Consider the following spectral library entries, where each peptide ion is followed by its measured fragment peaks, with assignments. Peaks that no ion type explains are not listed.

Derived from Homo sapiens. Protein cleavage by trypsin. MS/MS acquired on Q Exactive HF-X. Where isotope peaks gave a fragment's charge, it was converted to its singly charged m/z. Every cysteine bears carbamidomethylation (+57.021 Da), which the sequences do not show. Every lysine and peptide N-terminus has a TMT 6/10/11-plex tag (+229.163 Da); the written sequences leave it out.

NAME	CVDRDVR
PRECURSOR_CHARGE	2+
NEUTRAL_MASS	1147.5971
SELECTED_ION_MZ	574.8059
mz	Intensity [%]	ion
274.187	100	y2
175.119	44	y1
875.424	39	b5
230.170	27	intact tag
604.297	16	b3
858.398	13	b5-NH3
389.215	9	y3
565.800	9	prec-H2O++
158.092	7	y1-NH3
257.161	6	y2-NH3
112.087	5	immonium R-NH3
390.201	5	b1
133.043	4	immonium C(cam)
528.291	4	y4-NH3
545.316	3	y4
157.109	3	y1-H2O
760.395	3	b4
372.188	2	y3-NH3
272.136	2	internal-DR
489.270	2	b2
Conf.: 98%

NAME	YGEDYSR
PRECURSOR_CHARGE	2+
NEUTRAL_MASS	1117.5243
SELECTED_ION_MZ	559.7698
mz	Intensity [%]	ion
1118.533	100	prec
175.119	68	y1
230.170	60	intact tag
694.324	56	b4
425.214	47	y3
136.076	29	immonium Y
158.092	19	y1-NH3
112.087	12	immonium R-NH3
245.124	10	y2-NH3
579.297	9	b3
726.305	9	y6
857.388	8	b5
540.241	7	y4
393.233	6	b1
102.055	5	immonium E
262.151	5	y2
365.238	4	a1
408.187	4	y3-NH3
407.204	4	y3-H2O
Conf.: 95%

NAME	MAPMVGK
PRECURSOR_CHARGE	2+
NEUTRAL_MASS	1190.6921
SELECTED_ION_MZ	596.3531
mz	Intensity [%]	ion
230.170	100	intact tag
1191.695	76	prec
760.460	43	y5
361.210	39	b1
432.248	30	b2
433.297	23	y2
376.276	20	y1
831.497	15	y6
333.215	15	a1
404.253	13	a2
532.366	12	y3
660.341	9	b4
663.409	6	y4
759.411	4	b5
731.416	3	a5
632.346	3	a4
Conf.: 99%

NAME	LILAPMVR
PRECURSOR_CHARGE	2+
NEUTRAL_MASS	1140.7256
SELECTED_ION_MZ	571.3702
mz	Intensity [%]	ion
1141.729	100	prec
230.170	85	intact tag
343.254	44	b1
175.119	35	y1
640.460	34	b4
315.259	24	a1
456.338	21	b2
569.423	20	b3
799.485	16	y7
485.253	14	y4-NH3
686.402	11	y6
868.551	8	b6
158.092	7	y1-NH3
502.281	7	y4
257.161	7	y2-NH3
573.318	6	y5
428.343	4	a2
328.169	3	internal-PMV
112.087	3	immonium R-NH3
556.291	3	y5-NH3
Conf.: 99%

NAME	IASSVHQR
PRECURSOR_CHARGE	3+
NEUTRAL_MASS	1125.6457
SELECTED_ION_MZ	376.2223
mz	Intensity [%]	ion
230.170	100	intact tag
110.071	80	immonium H
175.119	71	y1
440.236	70	y3
588.355	43	b4
220.622	39	y3++
303.177	38	y2
501.323	36	b3
414.291	34	b2
473.328	34	a3
343.254	34	b1
570.345	23	b4-H2O
483.313	20	b3-H2O
560.360	16	a4
315.259	14	a1
112.087	13	immonium R-NH3
423.210	12	y3-NH3
286.151	11	y2-NH3
158.092	10	y1-NH3
539.305	8	y4
266.125	8	internal-HQ
626.336	6	y5
659.428	6	a5
784.403	5	y7
687.421	4	b5
Conf.: 99%